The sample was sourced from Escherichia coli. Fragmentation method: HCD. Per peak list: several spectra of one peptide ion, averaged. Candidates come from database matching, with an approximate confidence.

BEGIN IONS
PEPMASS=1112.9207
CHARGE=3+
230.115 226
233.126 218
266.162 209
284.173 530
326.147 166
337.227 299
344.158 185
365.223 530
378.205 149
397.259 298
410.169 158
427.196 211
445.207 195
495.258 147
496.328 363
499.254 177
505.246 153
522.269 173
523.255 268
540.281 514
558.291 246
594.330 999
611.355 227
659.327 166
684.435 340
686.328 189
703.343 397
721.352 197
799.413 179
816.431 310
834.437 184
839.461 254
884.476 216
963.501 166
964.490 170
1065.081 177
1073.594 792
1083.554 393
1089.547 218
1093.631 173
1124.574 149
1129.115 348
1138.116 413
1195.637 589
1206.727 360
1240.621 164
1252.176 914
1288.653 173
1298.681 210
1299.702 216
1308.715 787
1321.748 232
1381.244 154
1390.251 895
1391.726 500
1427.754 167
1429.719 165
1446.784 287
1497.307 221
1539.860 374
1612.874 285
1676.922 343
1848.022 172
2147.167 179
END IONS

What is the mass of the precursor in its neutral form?
3335.740 Da, from (m/z − 1.00728) × 3.

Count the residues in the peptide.
Residue count: 30.

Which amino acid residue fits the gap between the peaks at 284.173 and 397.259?
A residue mass of 113.084, that of leucine or isoleucine (L/I), matches the observed gap of 113.086.

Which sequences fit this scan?
GTGQTLYILDEPTTGLHFADIQQLLDVLHK - very strong, 99%

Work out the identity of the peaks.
{"230.12": "QT internal", "266.16": "y2-H2O", "284.17": "y2", "326.15": "b4-H2O", "344.16": "b4", "378.21": "TLY internal", "397.26": "y3", "427.20": "b5-H2O", "445.21": "b5", "496.33": "y4", "540.28": "b6-H2O", "558.29": "b6", "594.33": "y5-NH3", "611.36": "y5", "703.34": "b7-H2O", "721.35": "b7", "816.43": "b8-H2O", "834.44": "b8", "964.49": "b18-NH3++", "1065.08": "y19-NH3++", "1073.59": "y19++", "1093.63": "y9", "1129.12": "y20-H2O++", "1138.12": "y20++", "1195.64": "y21++", "1206.73": "y10", "1252.18": "y22++", "1288.65": "b12", "1299.70": "y23-H2O++", "1308.72": "y23++", "1321.75": "y11", "1381.24": "y24-H2O++", "1390.25": "y24++", "1446.78": "y25++", "1497.31": "y26++", "1539.86": "y13", "1676.92": "y14"}

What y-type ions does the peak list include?
y2, y3, y4, y5, y9, y10, y11, y13, y14, y19, y20, y21, y22, y23, y24, y25 and y26.